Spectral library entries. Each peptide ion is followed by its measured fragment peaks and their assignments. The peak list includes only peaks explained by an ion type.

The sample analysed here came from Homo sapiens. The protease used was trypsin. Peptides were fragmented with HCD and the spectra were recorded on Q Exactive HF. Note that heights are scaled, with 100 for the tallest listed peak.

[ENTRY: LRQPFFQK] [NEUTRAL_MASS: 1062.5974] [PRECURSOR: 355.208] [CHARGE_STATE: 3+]
peak_mz	INTENSITY	annotation
84.045	36	immonium Q-NH3
84.082	54	immonium K-NH3
86.097	80	immonium L/I
101.072	30	immonium Q
120.081	88	immonium F
129.103	53	y1-H2O
130.087	30	y1-NH3
147.113	61	y1
199.630	13	b3++
253.166	25	b2-NH3
257.161	14	y2-H2O
258.145	26	y2-NH3
270.193	27	b2
275.171	11	y2
276.135	23	internal FQ
333.684	9	y5++
370.257	11	a3
381.221	6	b3-NH3
398.252	100	b3
422.240	46	y3
467.251	8	y7-NH3++
475.765	5	y7++
569.309	15	y4
625.345	8	b5-NH3
642.375	5	b5
How sure: 0.99

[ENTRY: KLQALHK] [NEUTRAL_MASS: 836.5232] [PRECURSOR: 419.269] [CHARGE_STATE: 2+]
peak_mz	INTENSITY	annotation
84.082	100	immonium K-NH3
86.097	4	immonium L/I
101.071	1	immonium Q
101.108	11	a1
110.072	8	immonium H
129.103	73	y1-H2O
130.087	9	y1-NH3
147.113	18	y1
214.192	3	a2
224.177	3	b2-H2O
225.161	2	b2-NH3
242.187	4	b2
266.162	7	y2-H2O
284.172	14	y2
313.189	2	internal LQA
322.190	4	internal ALH
346.217	3	b6++
346.713	3	y6-NH3++
352.235	1	b3-H2O
355.223	7	y6++
370.247	1	b3
410.265	14	precursor-H2O++
410.758	28	precursor-NH3++
426.273	3	internal LQAL
468.297	9	y4
554.364	2	b5
579.329	9	y5-NH3
596.352	16	y5
663.432	2	a6
674.399	1	b6-NH3
691.427	7	b6
709.437	17	y6
How sure: 0.99

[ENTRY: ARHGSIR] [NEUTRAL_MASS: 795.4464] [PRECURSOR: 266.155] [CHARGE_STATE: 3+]
peak_mz	INTENSITY	annotation
60.045	15	immonium S
86.097	100	immonium L/I
110.072	74	immonium H
112.087	10	immonium R-NH3
158.092	12	y1-NH3
175.119	92	y1
183.106	66	b3++
188.122	8	y3++
211.120	31	b2-NH3
228.146	20	b2
260.152	21	precursor-H2O+++
285.162	18	y5++
288.204	43	y2
363.214	12	y6++
375.237	33	y3
432.258	41	y4
How sure: 0.99

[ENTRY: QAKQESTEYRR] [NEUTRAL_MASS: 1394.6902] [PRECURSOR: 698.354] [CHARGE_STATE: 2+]
peak_mz	INTENSITY	annotation
112.088	2	immonium R-NH3
157.109	2	y1-H2O
172.109	2	a2
175.120	21	y1
182.094	3	b2-H2O
200.104	2	b2
200.140	1	internal AK
310.188	3	b3-H2O
311.172	1	b3-NH3
328.199	2	b3
439.234	2	b4-NH3
456.257	1	b4
477.260	1	y3-NH3
494.285	6	y3
534.758	2	y8++
567.291	2	b5-H2O
568.276	2	b5-NH3
585.301	2	b5
590.291	3	y9-NH3++
598.806	6	y9++
611.299	2	b10++
611.797	2	b10++ iso1
634.323	3	y10++
672.326	2	b6
689.350	46	precursor-H2O++
689.844	100	precursor-NH3++
794.380	3	y6-NH3
811.410	5	y6
884.414	1	b8-H2O
885.405	1	b8-NH3
923.426	4	y7-NH3
940.449	2	y7
1051.487	4	y8-NH3
1068.508	2	y8
1179.583	2	y9-NH3
1196.598	1	y9
1203.579	1	b10-H2O
1221.589	6	b10
How sure: 0.99

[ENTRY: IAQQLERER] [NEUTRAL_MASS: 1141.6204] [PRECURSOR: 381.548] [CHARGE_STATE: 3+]
peak_mz	INTENSITY	annotation
84.045	3	immonium E-H2O
86.097	75	immonium L/I
101.072	4	immonium Q
112.087	3	immonium R-NH3
157.134	12	a2
158.093	1	y1-NH3
175.119	14	y1
185.129	5	b2
200.104	5	internal AQ
230.635	2	y3++
304.164	1	y2
328.162	2	internal AQQ
351.699	2	y5++
406.722	1	y6-H2O++
407.217	3	y6-NH3++
415.728	6	y6++
443.236	2	y3-NH3
460.259	2	y3
470.753	7	y7-H2O++
471.246	13	y7-NH3++
479.758	31	y7++
506.267	1	y8-H2O++
506.766	3	y8-NH3++
515.277	100	y8++
572.279	3	y4-NH3
685.364	4	y5-NH3
702.394	2	y5
813.420	3	y6-NH3
How sure: 0.99

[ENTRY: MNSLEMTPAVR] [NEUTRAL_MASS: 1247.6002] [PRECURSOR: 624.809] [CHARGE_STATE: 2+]
peak_mz	INTENSITY	annotation
87.056	4	immonium N
104.054	44	immonium M
173.129	9	internal SL-CO
175.120	31	y1
201.124	7	internal SL
202.084	9	internal NS
229.065	14	b2-NH3
246.092	44	b2
297.156	5	internal NSL-H2O
315.113	25	b3-H2O
315.166	5	internal NSL
316.098	6	b3-NH3
330.167	5	internal SLE
333.124	30	b3
401.186	16	internal MTPA
425.253	8	y4-NH3
428.198	6	b4-H2O
442.279	45	y4
543.326	35	y5
674.368	71	y6
785.400	9	y7-H2O
803.410	100	y7
916.493	36	y8
985.511	5	y9-H2O
1003.527	63	y9
1117.576	11	y10
How sure: 0.99